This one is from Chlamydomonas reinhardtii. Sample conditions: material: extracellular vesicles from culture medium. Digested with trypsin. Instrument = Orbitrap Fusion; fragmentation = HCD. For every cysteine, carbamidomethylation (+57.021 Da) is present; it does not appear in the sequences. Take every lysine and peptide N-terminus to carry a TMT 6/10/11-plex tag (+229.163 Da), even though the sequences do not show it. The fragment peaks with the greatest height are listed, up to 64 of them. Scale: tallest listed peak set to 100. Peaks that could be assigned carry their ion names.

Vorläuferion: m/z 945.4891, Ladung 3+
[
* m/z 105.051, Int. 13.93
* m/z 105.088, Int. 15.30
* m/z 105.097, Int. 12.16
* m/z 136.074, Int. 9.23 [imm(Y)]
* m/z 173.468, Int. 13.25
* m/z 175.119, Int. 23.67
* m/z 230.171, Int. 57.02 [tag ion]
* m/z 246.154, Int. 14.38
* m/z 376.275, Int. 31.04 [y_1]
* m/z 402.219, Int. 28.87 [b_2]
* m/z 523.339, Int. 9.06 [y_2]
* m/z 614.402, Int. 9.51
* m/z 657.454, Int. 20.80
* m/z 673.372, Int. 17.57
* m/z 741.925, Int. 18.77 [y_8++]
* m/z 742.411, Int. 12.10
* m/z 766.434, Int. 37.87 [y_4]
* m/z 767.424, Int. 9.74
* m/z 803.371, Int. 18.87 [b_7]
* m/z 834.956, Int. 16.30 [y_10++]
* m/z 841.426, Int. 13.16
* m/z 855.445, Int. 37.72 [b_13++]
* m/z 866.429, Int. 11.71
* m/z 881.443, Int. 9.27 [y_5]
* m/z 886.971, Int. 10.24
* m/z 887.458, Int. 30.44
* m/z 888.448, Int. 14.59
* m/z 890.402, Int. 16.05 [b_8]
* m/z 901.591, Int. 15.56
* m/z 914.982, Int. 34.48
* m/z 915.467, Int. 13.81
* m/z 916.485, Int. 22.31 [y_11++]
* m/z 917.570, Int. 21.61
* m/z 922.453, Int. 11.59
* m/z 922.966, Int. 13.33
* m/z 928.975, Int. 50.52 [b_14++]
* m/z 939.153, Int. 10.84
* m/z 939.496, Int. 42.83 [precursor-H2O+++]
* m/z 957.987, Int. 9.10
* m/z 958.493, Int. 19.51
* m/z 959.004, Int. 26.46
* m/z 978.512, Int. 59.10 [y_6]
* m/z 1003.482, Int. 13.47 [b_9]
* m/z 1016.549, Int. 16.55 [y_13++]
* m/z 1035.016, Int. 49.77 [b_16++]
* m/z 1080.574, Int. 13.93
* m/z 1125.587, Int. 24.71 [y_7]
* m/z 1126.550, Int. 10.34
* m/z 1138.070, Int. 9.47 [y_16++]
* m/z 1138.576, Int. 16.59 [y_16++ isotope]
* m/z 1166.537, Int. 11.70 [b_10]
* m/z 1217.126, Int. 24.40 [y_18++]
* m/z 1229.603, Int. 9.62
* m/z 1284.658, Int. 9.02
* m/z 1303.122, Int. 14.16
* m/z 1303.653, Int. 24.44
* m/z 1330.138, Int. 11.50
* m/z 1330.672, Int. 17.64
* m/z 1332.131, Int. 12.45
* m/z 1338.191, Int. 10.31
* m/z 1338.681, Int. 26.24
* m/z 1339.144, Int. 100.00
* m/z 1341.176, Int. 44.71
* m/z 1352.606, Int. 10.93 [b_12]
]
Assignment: GN(+0.98)GTGGESIYGEKFPDENFK, probability 98%
Modified residues: deamidation on N2 | Molecular formula: C118[13C]12H195N26[15N]3O41 | Calculated monoisotopic mass: 2833.4379 Da | Matched intensity: 47% | Bonds covered: 13 of 19 | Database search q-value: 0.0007 | Measured neutral mass: 2833.445 Da | Order not fixed by the main ion series: G1-N2, G3-T4, G5-E7, G11-E12, E17-N18